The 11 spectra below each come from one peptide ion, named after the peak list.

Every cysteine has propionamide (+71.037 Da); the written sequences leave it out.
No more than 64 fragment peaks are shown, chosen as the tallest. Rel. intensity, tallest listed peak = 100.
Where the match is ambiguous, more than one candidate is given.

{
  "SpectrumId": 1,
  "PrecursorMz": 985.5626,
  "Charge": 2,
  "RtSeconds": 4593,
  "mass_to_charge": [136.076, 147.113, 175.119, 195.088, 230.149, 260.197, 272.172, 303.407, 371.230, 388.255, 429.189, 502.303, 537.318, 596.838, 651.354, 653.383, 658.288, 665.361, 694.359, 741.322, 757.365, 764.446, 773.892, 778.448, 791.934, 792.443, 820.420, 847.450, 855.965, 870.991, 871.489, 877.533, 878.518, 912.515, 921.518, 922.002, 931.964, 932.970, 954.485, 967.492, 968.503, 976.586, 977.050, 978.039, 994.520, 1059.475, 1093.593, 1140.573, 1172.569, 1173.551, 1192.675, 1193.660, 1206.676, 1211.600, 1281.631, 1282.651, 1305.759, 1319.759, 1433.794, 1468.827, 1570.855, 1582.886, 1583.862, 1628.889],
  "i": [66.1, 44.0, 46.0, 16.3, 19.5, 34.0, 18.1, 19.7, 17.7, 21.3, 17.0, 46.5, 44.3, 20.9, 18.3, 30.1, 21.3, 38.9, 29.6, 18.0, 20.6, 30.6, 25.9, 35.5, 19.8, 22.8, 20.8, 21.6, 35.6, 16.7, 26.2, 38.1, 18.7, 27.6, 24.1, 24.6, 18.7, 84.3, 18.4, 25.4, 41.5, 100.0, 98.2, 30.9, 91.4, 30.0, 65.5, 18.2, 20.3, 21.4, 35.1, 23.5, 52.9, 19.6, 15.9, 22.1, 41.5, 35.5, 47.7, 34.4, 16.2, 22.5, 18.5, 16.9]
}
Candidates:
* KTLGHNLLVSELYNQLK - 99%
Assignments: 136.076 -> imm. Y, 147.113 -> y1, 195.088 -> int. GH, 230.149 -> b2, 260.197 -> y2, 371.230 -> y3-NH3, 388.255 -> y3, 502.303 -> y4, 537.318 -> b5, 596.838 -> b11^2, 651.354 -> b6, 653.383 -> b12^2, 665.361 -> y5, 764.446 -> b7, 778.448 -> y6, 791.934 -> b14^2, 847.450 -> b15-NH3^2, 855.965 -> b15^2, 870.991 -> y15^2, 871.489 -> y15^2 iso1, 877.533 -> b8, 912.515 -> b16^2, 921.518 -> y16^2, 976.586 -> b9, 977.050 -> p-NH3^2, 994.520 -> y8, 1093.593 -> y9, 1192.675 -> b11, 1206.676 -> y10, 1305.759 -> b12, 1319.759 -> y11, 1433.794 -> y12, 1468.827 -> b13, 1570.855 -> y13, 1582.886 -> b14

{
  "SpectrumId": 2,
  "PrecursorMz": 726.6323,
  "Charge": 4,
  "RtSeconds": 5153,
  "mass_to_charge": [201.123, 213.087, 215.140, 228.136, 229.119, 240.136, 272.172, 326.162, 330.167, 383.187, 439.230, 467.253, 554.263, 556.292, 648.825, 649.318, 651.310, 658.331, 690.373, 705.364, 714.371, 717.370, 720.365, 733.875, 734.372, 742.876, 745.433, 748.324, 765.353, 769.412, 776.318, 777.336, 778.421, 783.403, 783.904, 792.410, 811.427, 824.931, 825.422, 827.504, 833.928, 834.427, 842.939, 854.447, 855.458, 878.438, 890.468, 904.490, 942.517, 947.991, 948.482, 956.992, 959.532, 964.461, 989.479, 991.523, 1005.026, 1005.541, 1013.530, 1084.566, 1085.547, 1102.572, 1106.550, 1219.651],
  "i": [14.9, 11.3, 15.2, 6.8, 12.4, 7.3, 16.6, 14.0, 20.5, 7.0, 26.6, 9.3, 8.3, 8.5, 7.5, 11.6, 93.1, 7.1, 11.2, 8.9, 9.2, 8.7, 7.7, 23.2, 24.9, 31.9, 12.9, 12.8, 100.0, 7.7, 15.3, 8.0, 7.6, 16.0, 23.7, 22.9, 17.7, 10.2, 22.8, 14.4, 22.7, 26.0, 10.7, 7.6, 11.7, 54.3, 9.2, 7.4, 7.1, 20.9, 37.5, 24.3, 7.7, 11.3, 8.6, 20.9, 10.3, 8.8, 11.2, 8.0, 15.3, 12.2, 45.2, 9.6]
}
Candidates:
* QHKHDLLTEPDLGVTIDLINPDTYR - 99%
Assignments: 201.123 -> int. VT, 213.087 -> int. PD, 215.140 -> int. LT, 228.136 -> int. IN, 229.119 -> int. DL, 326.162 -> y5^2, 330.167 -> int. TID, 383.187 -> y6^2, 439.230 -> y3, 554.263 -> y4, 648.825 -> b11-H2O^2, 649.318 -> b11-NH3^2, 651.310 -> y5, 705.364 -> b12-H2O^2, 714.371 -> b12^2, 733.875 -> b13-H2O^2, 734.372 -> b13-NH3^2, 742.876 -> b13^2, 748.324 -> y6-NH3, 765.353 -> y6, 783.403 -> b14-H2O^2, 783.904 -> b14-NH3^2, 792.410 -> b14^2, 833.928 -> b15-H2O^2, 834.427 -> b15-NH3^2, 842.939 -> b15^2, 855.458 -> b7-NH3, 878.438 -> y7, 890.468 -> b16-H2O^2, 947.991 -> b17-H2O^2, 948.482 -> b17-NH3^2, 956.992 -> b17^2, 991.523 -> y8, 1005.026 -> b18-NH3^2, 1013.530 -> b18^2, 1084.566 -> b9-H2O, 1085.547 -> b9-NH3, 1102.572 -> b9, 1106.550 -> y9, 1219.651 -> y10

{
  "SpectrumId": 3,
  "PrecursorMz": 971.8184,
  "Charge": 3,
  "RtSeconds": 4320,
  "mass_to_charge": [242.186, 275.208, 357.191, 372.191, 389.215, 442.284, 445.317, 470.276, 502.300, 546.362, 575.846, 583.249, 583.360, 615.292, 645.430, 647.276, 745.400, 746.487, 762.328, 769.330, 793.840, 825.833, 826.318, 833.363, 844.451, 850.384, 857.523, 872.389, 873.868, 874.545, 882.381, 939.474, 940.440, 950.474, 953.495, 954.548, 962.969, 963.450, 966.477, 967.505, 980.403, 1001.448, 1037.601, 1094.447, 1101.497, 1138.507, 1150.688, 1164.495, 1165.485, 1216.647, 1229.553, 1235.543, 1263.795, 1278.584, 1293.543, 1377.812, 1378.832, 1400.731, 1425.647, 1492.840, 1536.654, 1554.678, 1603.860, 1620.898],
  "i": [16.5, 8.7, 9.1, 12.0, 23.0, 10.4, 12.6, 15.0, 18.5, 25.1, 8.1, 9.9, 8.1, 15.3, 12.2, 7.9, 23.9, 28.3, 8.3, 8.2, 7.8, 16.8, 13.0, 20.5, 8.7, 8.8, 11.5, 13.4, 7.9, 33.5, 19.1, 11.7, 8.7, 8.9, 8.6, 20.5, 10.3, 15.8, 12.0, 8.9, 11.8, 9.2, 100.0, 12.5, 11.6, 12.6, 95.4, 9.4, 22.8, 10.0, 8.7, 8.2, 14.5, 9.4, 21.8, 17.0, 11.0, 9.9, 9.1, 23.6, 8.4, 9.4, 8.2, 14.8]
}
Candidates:
* LKEEDM[Oxidation]AM[Oxidation]NAQQDNILYQTVTGLKK - 99%
Assignments: 242.186 -> b2, 275.208 -> y2, 445.317 -> y4, 546.362 -> y5, 575.846 -> y10^2, 583.249 -> b10^2, 615.292 -> b5, 645.430 -> y6, 647.276 -> b11^2, 746.487 -> y7, 762.328 -> b6, 825.833 -> b14^2, 833.363 -> b7, 857.523 -> y8-NH3, 873.868 -> b15-NH3^2, 874.545 -> y8, 882.381 -> b15^2, 967.505 -> y17^2, 980.403 -> b8, 1037.601 -> y9, 1094.447 -> b9, 1101.497 -> b10-CH4SO, 1150.688 -> y10, 1165.485 -> b10, 1229.553 -> b11-CH4SO, 1293.543 -> b11, 1377.812 -> y12, 1492.840 -> y13, 1536.654 -> b13, 1603.860 -> y14-NH3, 1620.898 -> y14

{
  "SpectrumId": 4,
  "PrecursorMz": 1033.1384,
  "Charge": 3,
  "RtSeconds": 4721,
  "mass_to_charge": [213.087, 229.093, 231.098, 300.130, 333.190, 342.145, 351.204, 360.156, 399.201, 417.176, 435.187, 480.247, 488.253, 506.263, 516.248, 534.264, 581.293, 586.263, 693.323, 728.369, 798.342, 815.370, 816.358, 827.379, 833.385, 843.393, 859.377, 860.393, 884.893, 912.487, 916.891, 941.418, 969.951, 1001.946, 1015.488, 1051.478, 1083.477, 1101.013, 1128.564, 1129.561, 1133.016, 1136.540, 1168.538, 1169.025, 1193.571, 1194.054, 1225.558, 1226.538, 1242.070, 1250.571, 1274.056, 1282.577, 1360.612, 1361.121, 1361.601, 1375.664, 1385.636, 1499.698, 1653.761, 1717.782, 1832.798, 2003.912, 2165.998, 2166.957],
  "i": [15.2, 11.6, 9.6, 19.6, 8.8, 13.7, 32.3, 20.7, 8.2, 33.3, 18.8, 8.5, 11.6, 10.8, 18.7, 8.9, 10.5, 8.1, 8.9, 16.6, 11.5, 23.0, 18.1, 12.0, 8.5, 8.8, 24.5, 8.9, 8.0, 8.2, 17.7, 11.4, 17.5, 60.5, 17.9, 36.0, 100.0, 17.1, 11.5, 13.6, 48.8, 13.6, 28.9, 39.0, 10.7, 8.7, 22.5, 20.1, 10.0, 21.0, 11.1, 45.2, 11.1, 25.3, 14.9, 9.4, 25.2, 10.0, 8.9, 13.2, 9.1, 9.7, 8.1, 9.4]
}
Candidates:
* ETFGVNNAVYGIDAM[Oxidation]NPSSRDDFTEFGK - 99%
Assignments: 213.087 -> b2-H2O, 229.093 -> int. NN, 231.098 -> b2, 300.130 -> int. NNA, 333.190 -> y3-H2O, 351.204 -> y3, 360.156 -> b3-H2O, 399.201 -> int. VNNA, 417.176 -> b4-H2O, 435.187 -> b4, 480.247 -> y4, 506.263 -> a5, 516.248 -> b5-H2O, 534.264 -> b5, 581.293 -> y5, 693.323 -> y12^2, 728.369 -> y6, 815.370 -> b8-H2O, 816.358 -> b8-NH3, 827.379 -> y15-CH4SO^2, 833.385 -> b8, 843.393 -> y7, 859.377 -> y15^2, 884.893 -> y16-CH4SO^2, 916.891 -> y16^2, 969.951 -> y18-CH4SO^2, 1001.946 -> y18^2, 1051.478 -> y19-CH4SO^2, 1083.477 -> y19^2, 1101.013 -> y20-CH4SO^2, 1133.016 -> y20^2, 1136.540 -> y21-CH4SO^2, 1168.538 -> y21^2, 1225.558 -> y22^2, 1250.571 -> y23-CH4SO^2, 1274.056 -> y23-NH3^2, 1282.577 -> y23^2, 1360.612 -> y25^2, 1361.121 -> y25^2 iso1, 1385.636 -> y12, 1499.698 -> y13, 1653.761 -> y15-CH4SO, 1717.782 -> y15, 1832.798 -> y16

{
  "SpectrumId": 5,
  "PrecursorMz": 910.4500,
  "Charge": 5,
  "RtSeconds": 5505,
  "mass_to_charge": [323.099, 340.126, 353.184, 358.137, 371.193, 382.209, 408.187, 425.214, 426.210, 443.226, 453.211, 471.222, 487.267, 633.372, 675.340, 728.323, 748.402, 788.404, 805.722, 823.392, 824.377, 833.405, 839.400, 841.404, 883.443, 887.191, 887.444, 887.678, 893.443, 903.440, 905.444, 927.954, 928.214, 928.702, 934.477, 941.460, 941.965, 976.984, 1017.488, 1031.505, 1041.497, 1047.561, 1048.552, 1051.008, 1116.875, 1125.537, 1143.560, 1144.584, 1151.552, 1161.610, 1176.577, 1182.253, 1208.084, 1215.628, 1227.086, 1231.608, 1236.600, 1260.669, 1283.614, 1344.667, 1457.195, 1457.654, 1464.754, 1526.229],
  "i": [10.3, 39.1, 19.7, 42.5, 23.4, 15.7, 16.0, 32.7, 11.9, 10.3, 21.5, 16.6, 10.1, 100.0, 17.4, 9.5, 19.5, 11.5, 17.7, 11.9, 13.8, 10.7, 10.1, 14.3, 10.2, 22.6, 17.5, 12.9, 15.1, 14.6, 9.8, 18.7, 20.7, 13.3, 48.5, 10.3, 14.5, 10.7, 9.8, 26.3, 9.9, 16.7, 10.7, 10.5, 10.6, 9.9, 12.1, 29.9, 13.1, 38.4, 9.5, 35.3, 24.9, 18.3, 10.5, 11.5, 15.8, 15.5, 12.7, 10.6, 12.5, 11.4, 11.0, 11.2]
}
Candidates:
* ENNIEQIYPVNAISFHNIHNTFATGGSDGFVNIWDPFNKK - 90%
Assignments: 340.126 -> b3-H2O, 353.184 -> int. IEQ-H2O, 358.137 -> b3, 371.193 -> int. IEQ, 382.209 -> int. PVNA, 443.226 -> a4, 453.211 -> b4-H2O, 471.222 -> b4, 487.267 -> int. PFNK, 633.372 -> y5, 728.323 -> b6, 748.402 -> y6, 823.392 -> b7-H2O, 824.377 -> b7-NH3, 841.404 -> b7, 934.477 -> y7, 941.460 -> y17^2, 941.965 -> y17^2 iso1, 976.984 -> y18^2, 1017.488 -> y27^3, 1041.497 -> y19-H2O^2, 1047.561 -> y8, 1116.875 -> y30^3, 1144.584 -> y9-NH3, 1161.610 -> y9, 1182.253 -> y32^3, 1236.600 -> y33^3, 1260.669 -> y10, 1464.754 -> y12

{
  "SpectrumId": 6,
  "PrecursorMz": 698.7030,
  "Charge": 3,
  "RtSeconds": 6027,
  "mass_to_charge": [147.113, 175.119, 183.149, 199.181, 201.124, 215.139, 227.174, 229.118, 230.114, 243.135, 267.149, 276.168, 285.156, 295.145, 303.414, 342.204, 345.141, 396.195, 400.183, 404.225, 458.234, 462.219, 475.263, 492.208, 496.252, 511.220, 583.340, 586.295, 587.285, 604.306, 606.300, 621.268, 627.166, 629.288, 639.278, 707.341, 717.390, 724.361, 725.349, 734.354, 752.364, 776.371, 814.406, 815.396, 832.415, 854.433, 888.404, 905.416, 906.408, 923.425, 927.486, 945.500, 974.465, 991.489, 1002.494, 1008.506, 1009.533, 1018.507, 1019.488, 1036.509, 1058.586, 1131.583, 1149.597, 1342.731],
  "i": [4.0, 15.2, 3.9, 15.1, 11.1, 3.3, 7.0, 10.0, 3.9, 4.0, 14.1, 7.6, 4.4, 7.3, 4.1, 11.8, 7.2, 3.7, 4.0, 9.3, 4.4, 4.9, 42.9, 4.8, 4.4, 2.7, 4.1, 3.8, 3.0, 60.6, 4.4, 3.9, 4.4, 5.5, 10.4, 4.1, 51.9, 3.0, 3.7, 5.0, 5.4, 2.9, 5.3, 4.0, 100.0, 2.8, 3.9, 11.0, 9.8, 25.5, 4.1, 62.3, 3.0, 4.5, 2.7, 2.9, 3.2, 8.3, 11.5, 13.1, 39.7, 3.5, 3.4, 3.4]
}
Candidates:
* FFTQDINGILLDIEAQTR - 99%
Assignments: 175.119 -> y1, 199.181 -> int. IL-CO, 201.124 -> int. DI-CO, 215.139 -> int. IE-CO, 227.174 -> int. IL, 229.118 -> int. DI, 230.114 -> int. TQ, 243.135 -> int. IE, 267.149 -> a2, 276.168 -> y2, 285.156 -> int. ING, 295.145 -> b2, 342.204 -> int. LLD, 345.141 -> int. TQD, 396.195 -> b3, 400.183 -> int. DING, 404.225 -> y3, 458.234 -> y4-NH3, 475.263 -> y4, 492.208 -> int. FTQD, 586.295 -> y5-H2O, 587.285 -> y5-NH3, 604.306 -> y5, 621.268 -> b5-H2O, 639.278 -> b5, 717.390 -> y6, 734.354 -> b6-H2O, 752.364 -> b6, 814.406 -> y7-H2O, 815.396 -> y7-NH3, 832.415 -> y7, 905.416 -> b8-H2O, 906.408 -> b8-NH3, 923.425 -> b8, 927.486 -> y8-H2O, 945.500 -> y8, 1018.507 -> b9-H2O, 1019.488 -> b9-NH3, 1036.509 -> b9, 1058.586 -> y9, 1131.583 -> b10-H2O, 1149.597 -> b10, 1342.731 -> y12

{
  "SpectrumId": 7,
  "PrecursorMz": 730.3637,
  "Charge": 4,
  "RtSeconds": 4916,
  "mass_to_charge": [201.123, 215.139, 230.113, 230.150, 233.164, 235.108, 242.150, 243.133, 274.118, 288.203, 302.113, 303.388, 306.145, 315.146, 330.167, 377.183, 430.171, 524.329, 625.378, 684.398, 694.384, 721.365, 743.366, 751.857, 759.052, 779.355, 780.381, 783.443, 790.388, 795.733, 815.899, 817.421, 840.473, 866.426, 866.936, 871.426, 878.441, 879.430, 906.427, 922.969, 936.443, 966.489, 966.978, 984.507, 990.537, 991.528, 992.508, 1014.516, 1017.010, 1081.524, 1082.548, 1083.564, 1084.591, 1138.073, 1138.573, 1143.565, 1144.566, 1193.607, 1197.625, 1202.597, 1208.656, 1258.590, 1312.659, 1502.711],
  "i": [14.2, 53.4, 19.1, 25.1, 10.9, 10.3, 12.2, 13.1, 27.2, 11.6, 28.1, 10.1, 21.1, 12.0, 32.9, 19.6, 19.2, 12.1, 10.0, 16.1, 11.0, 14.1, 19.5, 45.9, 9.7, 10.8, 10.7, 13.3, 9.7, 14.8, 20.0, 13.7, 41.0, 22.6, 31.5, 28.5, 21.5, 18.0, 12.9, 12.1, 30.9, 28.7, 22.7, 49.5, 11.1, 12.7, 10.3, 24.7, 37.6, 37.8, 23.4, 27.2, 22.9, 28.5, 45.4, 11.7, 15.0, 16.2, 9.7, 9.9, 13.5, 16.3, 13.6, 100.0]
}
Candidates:
* TLDWQLETSITKPFDECGGTTHVLR - 99%
Assignments: 201.123 -> int. SI, 215.139 -> b2, 230.150 -> int. TK, 242.150 -> int. QL, 243.133 -> int. LE, 274.118 -> int. DW-CO, 288.203 -> y2, 302.113 -> int. DW, 315.146 -> int. WQ, 330.167 -> b3, 430.171 -> int. DWQ, 524.329 -> y4, 625.378 -> y5, 721.365 -> y19^3, 751.857 -> y13^2, 759.052 -> y20^3, 783.443 -> y7, 815.899 -> y14^2, 840.473 -> y8, 866.426 -> y15^2, 866.936 -> y15^2 iso1, 879.430 -> b15-H2O^2, 922.969 -> y16^2, 966.489 -> y17^2, 1014.516 -> y9, 1017.010 -> y18^2, 1081.524 -> y19^2, 1138.073 -> y20^2, 1138.573 -> y20^2 iso1, 1143.565 -> y10, 1144.566 -> y10 iso1, 1193.607 -> y21-NH3^2, 1258.590 -> y11, 1502.711 -> y13

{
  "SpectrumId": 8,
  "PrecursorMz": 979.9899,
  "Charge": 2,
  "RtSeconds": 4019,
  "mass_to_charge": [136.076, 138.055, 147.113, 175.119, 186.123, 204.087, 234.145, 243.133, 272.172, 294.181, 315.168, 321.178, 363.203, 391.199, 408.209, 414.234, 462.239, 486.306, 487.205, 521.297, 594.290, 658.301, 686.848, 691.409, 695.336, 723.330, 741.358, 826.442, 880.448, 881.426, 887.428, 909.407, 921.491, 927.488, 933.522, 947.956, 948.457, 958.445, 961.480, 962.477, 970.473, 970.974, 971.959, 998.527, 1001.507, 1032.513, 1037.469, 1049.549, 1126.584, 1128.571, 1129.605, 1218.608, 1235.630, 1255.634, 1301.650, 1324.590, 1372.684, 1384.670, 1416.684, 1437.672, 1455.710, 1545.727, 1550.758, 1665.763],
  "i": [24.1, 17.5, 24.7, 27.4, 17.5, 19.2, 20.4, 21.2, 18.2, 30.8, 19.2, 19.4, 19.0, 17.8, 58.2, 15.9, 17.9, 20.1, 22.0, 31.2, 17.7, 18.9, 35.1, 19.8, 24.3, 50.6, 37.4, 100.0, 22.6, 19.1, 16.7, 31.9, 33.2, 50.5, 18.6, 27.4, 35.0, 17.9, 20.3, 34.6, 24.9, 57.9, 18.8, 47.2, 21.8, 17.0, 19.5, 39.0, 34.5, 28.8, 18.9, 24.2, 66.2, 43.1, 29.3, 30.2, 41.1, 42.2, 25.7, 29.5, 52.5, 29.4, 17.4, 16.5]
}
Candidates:
* GKEVEDGDKFIFNGEFK - 90%
Assignments: 147.113 -> y1, 186.123 -> b2, 294.181 -> y2, 315.168 -> b3, 391.199 -> int. DKF, 414.234 -> b4, 462.239 -> y4-H2O, 594.290 -> y5, 658.301 -> b6, 741.358 -> y6, 887.428 -> y15^2, 958.445 -> b9, 970.974 -> p-H2O^2, 1001.507 -> y8, 1129.605 -> y9, 1218.608 -> b11, 1301.650 -> y11, 1416.684 -> y12, 1545.727 -> y13, 1665.763 -> b15
Looks chimeric with: IEEDVHWQTEGIISSSK/2 at m/z 979.48, with 234.145 -> y2, 243.133 -> b2, 321.178 -> y3, 408.209 -> y4, 487.205 -> b4, 521.297 -> y5, 723.330 -> b6, 909.407 -> b7, 921.491 -> y9, 1037.469 -> b8, 1049.549 -> y10, 1235.630 -> y11, 1324.590 -> b11, 1372.684 -> y12, 1437.672 -> b12, 1550.758 -> b13

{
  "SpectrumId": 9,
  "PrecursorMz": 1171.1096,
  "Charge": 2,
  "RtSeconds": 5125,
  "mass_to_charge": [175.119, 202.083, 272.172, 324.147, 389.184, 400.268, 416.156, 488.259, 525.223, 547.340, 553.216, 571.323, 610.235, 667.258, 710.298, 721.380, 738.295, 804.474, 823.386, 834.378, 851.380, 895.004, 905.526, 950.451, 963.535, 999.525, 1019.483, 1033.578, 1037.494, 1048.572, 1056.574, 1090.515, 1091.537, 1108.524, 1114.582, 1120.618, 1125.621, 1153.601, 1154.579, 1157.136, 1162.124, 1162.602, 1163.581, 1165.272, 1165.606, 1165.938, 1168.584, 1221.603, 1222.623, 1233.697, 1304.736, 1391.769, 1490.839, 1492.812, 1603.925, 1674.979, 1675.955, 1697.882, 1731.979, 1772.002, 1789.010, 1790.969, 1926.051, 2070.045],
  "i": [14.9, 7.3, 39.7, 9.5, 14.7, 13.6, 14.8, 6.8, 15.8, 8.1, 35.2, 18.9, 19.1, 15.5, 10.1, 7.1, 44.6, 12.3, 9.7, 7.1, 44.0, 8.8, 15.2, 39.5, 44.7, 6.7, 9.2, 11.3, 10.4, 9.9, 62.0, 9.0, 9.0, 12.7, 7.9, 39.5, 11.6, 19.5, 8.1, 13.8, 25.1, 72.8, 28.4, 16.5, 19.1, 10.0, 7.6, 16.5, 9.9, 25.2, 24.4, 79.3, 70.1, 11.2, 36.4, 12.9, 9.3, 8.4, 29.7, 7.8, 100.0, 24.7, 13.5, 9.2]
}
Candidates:
* NDWHGGAIVSALSQTGSLFKPR - 99%
Assignments: 175.119 -> y1, 202.083 -> a2, 272.172 -> y2, 324.147 -> int. WH, 400.268 -> y3, 416.156 -> b3, 525.223 -> a4, 547.340 -> y4, 553.216 -> b4, 610.235 -> b5, 667.258 -> b6, 710.298 -> a7, 738.295 -> b7, 804.474 -> y7, 823.386 -> a8, 851.380 -> b8, 895.004 -> y18^2, 905.526 -> y8, 950.451 -> b9, 963.535 -> y19^2, 1019.483 -> b10-H2O, 1033.578 -> y9, 1037.494 -> b10, 1056.574 -> y20^2, 1090.515 -> b11-H2O, 1108.524 -> b11, 1120.618 -> y10, 1162.602 -> p-NH3^2, 1221.603 -> b12, 1233.697 -> y11, 1304.736 -> y12, 1391.769 -> y13, 1490.839 -> y14, 1603.925 -> y15, 1674.979 -> y16, 1731.979 -> y17, 1789.010 -> y18, 1926.051 -> y19, 2070.045 -> b20

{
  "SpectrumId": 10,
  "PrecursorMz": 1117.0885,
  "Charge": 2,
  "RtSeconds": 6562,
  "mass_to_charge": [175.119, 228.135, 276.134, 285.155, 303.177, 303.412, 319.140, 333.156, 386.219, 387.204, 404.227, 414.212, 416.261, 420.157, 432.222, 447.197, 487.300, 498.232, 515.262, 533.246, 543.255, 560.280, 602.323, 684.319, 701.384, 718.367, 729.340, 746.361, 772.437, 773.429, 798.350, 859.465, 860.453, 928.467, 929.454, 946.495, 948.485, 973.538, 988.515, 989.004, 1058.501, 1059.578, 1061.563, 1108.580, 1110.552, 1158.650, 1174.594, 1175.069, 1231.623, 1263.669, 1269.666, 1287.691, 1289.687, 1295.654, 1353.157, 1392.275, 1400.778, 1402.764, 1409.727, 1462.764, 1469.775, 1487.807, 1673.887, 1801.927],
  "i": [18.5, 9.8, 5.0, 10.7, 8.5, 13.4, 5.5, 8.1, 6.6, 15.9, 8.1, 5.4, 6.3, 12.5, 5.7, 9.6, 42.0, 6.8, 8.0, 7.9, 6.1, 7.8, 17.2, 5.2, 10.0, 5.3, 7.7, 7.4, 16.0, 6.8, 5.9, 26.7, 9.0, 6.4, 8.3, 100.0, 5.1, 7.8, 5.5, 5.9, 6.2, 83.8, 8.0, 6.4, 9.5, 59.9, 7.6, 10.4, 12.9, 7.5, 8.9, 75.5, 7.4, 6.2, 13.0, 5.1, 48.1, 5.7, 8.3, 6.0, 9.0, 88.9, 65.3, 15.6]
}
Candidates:
* LNGFQWSLEVISSAVDALQR - 99%
Assignments: 175.119 -> y1, 228.135 -> b2, 276.134 -> int. FQ, 285.155 -> b3, 303.177 -> y2, 319.140 -> int. NGF, 333.156 -> int. GFQ, 387.204 -> int. WSL, 404.227 -> a4, 414.212 -> b4-H2O, 416.261 -> y3, 432.222 -> b4, 447.197 -> int. NGFQ, 487.300 -> y4, 515.262 -> int. QWSL, 543.255 -> b5-NH3, 560.280 -> b5, 602.323 -> y5, 701.384 -> y6, 718.367 -> a6, 729.340 -> b6-NH3, 746.361 -> b6, 772.437 -> y7, 859.465 -> y8, 928.467 -> b8-H2O, 929.454 -> b8-NH3, 1058.501 -> b9-NH3, 1059.578 -> y10, 1108.580 -> p-NH3^2, 1158.650 -> y11, 1174.594 -> b10, 1269.666 -> b11-H2O, 1287.691 -> b11, 1400.778 -> y13, 1469.775 -> y14-H2O, 1487.807 -> y14, 1673.887 -> y15, 1801.927 -> y16

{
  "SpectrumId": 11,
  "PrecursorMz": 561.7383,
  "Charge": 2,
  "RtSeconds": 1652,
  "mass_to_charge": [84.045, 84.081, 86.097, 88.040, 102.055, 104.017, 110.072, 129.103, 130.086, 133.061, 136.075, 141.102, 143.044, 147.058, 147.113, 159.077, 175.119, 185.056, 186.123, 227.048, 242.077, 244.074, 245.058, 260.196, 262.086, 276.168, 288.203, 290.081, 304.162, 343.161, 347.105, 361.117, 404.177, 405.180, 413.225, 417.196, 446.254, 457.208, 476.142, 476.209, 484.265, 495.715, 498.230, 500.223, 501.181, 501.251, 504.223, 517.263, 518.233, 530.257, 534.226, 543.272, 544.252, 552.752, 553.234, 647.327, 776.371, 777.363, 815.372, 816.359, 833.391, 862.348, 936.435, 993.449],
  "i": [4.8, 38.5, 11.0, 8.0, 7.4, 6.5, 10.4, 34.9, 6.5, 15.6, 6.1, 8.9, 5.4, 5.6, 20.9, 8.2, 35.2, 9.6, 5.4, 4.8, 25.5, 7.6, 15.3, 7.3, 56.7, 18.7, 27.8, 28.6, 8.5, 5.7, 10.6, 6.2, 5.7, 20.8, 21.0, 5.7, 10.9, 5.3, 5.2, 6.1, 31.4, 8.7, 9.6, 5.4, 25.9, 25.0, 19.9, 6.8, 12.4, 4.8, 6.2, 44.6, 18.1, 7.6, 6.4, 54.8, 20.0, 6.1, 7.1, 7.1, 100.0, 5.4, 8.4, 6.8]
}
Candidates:
* DCGEYAHTR - 99%
Assignments: 84.045 -> imm. E-H2O, 88.040 -> a1, 102.055 -> imm. E, 110.072 -> imm. H, 136.075 -> imm. Y, 175.119 -> y1, 262.086 -> a2, 276.168 -> y2, 290.081 -> b2, 347.105 -> b3, 361.117 -> int. CGE, 413.225 -> y3, 417.196 -> y7^2, 476.142 -> b4, 484.265 -> y4, 495.715 -> y8-NH3^2, 504.223 -> y8^2, 647.327 -> y5, 776.371 -> y6, 815.372 -> y7-H2O, 816.359 -> y7-NH3, 833.391 -> y7

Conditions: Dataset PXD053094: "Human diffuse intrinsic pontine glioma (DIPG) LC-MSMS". Sample origin: Homo sapiens. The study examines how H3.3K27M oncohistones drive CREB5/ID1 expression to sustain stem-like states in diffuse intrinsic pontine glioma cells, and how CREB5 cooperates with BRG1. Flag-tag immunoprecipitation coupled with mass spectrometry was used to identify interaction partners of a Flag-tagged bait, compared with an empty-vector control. Proteolysis was carried out with trypsin. Instrument used: Q Exactive HF. Fragmentation used: HCD.